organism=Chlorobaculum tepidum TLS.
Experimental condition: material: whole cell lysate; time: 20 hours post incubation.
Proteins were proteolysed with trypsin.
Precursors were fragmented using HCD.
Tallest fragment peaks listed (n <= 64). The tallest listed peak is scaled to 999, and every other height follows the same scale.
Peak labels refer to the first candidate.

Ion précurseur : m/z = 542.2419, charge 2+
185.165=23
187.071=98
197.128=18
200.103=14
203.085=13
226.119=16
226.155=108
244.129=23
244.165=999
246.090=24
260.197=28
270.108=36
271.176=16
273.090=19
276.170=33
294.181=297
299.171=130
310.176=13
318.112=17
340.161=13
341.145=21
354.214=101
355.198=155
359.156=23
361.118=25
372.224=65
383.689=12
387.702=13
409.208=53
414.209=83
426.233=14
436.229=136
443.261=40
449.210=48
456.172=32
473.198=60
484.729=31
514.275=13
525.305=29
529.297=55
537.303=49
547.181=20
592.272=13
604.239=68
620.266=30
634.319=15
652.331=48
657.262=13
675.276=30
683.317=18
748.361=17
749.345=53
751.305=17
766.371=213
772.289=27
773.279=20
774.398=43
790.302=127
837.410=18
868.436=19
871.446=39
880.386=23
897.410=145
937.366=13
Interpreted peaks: [(294.181, "y2"), (409.208, "y3"), (537.303, "y4"), (652.331, "y5"), (766.371, "y6"), (383.689, "y6 2+"), (897.410, "y7"), (449.210, "y7 2+"), (484.729, "y8 2+"), (187.071, "b2"), (318.112, "b3"), (547.181, "b5"), (675.276, "b6"), (790.302, "b7"), (937.366, "b8"), (276.170, "y2-H2O"), (634.319, "y5-H2O"), (748.361, "y6-H2O"), (749.345, "y6-NH3"), (880.386, "y7-NH3"), (657.262, "b6-H2O"), (772.289, "b7-H2O"), (773.279, "b7-NH3"), (359.156, "int DKD"), (361.118, "int MND"), (473.198, "int NDKD")]
Best hit: DAMNDKDFK (very strong, 99%)
Chemical formula: C45H70N12O17S; Monoisotopic mass: 1082.4703 Da; Error: -0.9 ppm; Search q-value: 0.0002; From protein: RNA-binding protein (CT0132, Q8KG36); Position in protein: 60-68; Measured neutral mass: 1082.469 Da